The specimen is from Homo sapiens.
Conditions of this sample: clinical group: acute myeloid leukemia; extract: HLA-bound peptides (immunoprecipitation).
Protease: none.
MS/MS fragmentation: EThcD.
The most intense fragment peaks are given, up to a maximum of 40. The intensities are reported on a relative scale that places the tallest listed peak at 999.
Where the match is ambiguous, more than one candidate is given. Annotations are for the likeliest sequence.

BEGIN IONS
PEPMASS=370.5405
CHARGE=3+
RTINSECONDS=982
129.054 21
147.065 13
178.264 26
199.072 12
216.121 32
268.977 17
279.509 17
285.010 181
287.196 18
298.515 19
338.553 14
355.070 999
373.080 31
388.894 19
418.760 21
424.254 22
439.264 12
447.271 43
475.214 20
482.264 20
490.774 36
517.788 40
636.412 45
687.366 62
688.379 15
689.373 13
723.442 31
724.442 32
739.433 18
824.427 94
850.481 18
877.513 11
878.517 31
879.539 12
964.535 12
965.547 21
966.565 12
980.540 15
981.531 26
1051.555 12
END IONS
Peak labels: [(418.760, "y7²⁺"), (279.509, "y7³⁺"), (447.271, "y8²⁺"), (298.515, "y8³⁺"), (287.196, "z2"), (424.254, "z3"), (636.412, "z5"), (723.442, "z6"), (877.513, "z8"), (439.264, "z8²⁺"), (964.535, "z9"), (475.214, "c5"), (687.366, "c7"), (824.427, "c8"), (980.540, "c9"), (490.774, "c9²⁺"), (878.517, "z8+H"), (199.072, "b2-H2O")]
Candidates:
* ESGPSIVHRK: 0.99
Modifications: none
Formula: C47H80N16O15
Theoretical neutral mass: 1108.5989 Da
Bonds covered: 8 of 9
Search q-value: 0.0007
Observed mass: 1108.600 Da
Residues whose order the peaks leave open: I6-V7